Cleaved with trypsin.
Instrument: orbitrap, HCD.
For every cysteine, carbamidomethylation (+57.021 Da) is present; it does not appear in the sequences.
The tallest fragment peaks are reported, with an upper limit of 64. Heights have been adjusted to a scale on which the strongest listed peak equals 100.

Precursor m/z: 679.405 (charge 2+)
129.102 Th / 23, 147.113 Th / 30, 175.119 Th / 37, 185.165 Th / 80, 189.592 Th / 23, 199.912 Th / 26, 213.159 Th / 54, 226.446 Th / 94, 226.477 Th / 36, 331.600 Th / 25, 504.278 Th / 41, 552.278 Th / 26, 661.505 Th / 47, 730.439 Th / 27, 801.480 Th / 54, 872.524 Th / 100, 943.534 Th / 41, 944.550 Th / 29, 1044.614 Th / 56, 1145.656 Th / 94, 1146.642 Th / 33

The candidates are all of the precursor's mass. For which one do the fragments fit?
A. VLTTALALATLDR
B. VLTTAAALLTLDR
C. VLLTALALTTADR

Answer: B
A count of matched b and y ions gives 6 for A, 8 for B and 3 for C.

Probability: 99%
Peak assignments:
m/z 872.52: y8
m/z 1145.66: y11
m/z 185.17: a2
m/z 1044.61: y10
m/z 213.16: b2
m/z 801.48: y7
m/z 504.28: y4
m/z 175.12: y1
m/z 730.44: y6